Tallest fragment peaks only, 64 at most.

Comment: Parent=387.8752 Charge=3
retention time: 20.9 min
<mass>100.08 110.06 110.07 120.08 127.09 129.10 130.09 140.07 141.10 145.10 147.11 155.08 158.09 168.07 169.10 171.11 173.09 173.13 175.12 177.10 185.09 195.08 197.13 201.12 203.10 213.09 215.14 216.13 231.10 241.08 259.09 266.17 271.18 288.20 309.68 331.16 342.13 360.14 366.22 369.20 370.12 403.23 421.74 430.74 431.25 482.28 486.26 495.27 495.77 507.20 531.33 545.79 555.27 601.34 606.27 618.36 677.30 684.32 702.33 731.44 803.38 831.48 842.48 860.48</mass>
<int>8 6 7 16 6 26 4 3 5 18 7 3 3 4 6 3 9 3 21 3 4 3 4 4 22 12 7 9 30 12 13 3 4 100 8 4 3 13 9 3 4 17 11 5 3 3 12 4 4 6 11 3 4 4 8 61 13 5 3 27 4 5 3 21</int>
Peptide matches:
  ATEEISKDLR	high
Theoretical neutral mass: 1160.6037 Da
Intensity explained: 73%
Neutral mass: 1160.604 Da
Labelled peaks:
145.10	a2
155.08	b2-H2O
158.09	y1-NH3
173.09	b2
173.13	IS-CO internal
175.12	y1
201.12	IS internal
203.10	TE-CO internal
213.09	TE-H2O internal
216.13	SK internal
231.10	TE internal
241.08	EE-H2O internal
259.09	EE internal
266.17	y4++
271.18	y2-NH3
288.20	y2
309.68	y5++
331.16	SKD internal
342.13	TEE-H2O internal
360.14	TEE internal
366.22	y6++
403.23	y3
421.74	y7-H2O++
430.74	y7++
486.26	y8-H2O++
495.27	y8++
495.77	y8++ isotope
531.33	y4
545.79	y9++
601.34	y5-NH3
618.36	y5
731.44	y6
842.48	y7-H2O
860.48	y7

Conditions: Peptides were fragmented with HCD. Material: synthetic peptides.